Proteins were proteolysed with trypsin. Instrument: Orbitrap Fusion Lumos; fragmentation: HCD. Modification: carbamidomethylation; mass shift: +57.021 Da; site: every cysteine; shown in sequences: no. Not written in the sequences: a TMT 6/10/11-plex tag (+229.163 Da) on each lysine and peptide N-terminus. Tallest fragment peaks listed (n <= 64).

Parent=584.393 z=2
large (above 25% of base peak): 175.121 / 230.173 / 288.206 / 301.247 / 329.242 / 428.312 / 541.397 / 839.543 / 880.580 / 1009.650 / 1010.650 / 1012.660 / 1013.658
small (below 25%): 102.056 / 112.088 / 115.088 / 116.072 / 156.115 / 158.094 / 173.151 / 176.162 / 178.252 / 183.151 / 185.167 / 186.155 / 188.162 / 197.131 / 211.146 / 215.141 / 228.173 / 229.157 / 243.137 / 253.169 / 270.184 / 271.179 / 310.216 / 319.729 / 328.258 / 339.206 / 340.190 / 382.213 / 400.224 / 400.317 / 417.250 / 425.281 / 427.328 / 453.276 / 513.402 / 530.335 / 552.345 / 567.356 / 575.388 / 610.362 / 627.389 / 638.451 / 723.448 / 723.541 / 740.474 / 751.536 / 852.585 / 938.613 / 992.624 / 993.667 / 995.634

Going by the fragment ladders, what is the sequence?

The precursor ion (m/z 584.393, charge 2+) has a neutral mass of 1166.771 Da.

y series, C-terminal end first, starting from the mass of water plus a proton (19.018):
y1 175.121: +156.103 = R
y2 288.206: +113.085 = L/I
y3 417.250: +129.044 = E
y4 530.335: +113.085 = L/I
y5 627.389: +97.054 = P
y6 740.474: +113.085 = L/I
y7 839.543: +99.069 = V
Going from the last y ion to the whole peptide (MH+): 328.24 = V with the terminal +229.16

b ions read from the N-terminal end; the starting point is a proton (1.007):
b1 329.242: +328.235 = V with the terminal +229.16
b2 428.312: +99.070 = V
b3 541.397: +113.085 = L/I
b4 638.451: +97.054 = P
b5 751.536: +113.085 = L/I
b6 880.580: +129.044 = E
b7 993.667: +113.087 = L/I
The gap from the last b ion to the whole peptide (MH+, less water) is 156.10, which corresponds to R

We match the spectrum to VVLPIELR, calculated mass 1166.759 Da. The steps do not tell L from I, so the letters chosen there are not shown by the ladders.

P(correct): 99%
Fragment annotation:
| m/z | ion |
|---|---|
| 175.12 | y1 +R |
| 288.21 | y2 +L |
| 417.25 | y3 +E |
| 530.34 | y4 +I |
| 627.39 | y5 +P |
| 740.47 | y6 +L |
| 839.54 | y7 +V |
| 329.24 | b1 +V |
| 428.31 | b2 +V |
| 541.40 | b3 +L |
| 638.45 | b4 +P |
| 751.54 | b5 +I |
| 880.58 | b6 +E |
| 993.67 | b7 +L |
| 158.09 | y1-NH3 |
| 271.18 | y2-NH3 |
| 400.22 | y3-NH3 |
| 610.36 | y5-NH3 |
| 723.45 | y6-NH3 |
| 301.25 | a1 |
| 400.32 | a2 |
| 513.40 | a3 |
| 723.54 | a5 |
| 852.59 | a6 |
| 575.39 | precursor-H2O^2 |
| 183.15 | int LP-CO |
| 211.15 | int LP |
| 215.14 | int IE-CO |
| 243.14 | int IE |
| 310.22 | int VLP |
| 340.19 | int PIE |
| 453.28 | int LPIE |
| 102.06 | immonium E |
| 112.09 | immonium R-NH3 |
| 230.17 | whole tag |